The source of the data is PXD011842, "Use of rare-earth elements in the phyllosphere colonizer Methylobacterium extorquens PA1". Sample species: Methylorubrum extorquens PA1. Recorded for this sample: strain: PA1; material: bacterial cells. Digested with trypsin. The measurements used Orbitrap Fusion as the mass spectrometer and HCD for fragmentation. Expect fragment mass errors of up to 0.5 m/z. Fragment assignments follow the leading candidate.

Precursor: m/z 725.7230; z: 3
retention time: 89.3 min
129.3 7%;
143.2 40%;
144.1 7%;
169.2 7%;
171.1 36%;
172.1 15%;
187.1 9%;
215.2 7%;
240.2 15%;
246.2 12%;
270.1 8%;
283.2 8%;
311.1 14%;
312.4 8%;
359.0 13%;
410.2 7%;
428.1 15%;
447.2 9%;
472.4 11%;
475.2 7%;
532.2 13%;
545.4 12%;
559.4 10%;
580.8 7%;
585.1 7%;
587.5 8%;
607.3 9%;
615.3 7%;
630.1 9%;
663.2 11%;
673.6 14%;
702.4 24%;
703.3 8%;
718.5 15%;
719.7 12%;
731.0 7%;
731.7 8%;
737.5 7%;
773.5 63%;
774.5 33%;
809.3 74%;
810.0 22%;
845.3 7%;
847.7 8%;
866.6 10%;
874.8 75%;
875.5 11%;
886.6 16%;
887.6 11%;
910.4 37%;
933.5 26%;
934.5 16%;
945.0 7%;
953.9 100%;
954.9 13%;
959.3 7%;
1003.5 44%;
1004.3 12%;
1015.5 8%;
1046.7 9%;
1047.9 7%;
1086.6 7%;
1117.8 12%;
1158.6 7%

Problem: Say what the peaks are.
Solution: 532.2: y4+; 718.5: y6+ +GE; 933.5: y8+ +SK; 1046.7: y9+ +I; 1117.8: y10+ +A; 673.6: y12++ +LD; 731.0: y13++ +D; 809.3: y15++ +GV; 874.8: y16++ +M; 910.4: y17++ +A; 607.3: y17+++; 953.9: y18++ +S; 1003.5: y19++ +V; 702.4: y20+++ +V; 171.1: b2+ +AV; 270.1: b3+ +V; 428.1: b5+ +SA; 472.4: b10++; 410.2: b5-H2O+; 143.2: a2+; 559.4: y10++ or b6+; 934.5: y8+ isotope

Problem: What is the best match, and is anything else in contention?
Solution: AVVSAMGVDLDAISKGELLMR
Est. probability: 99%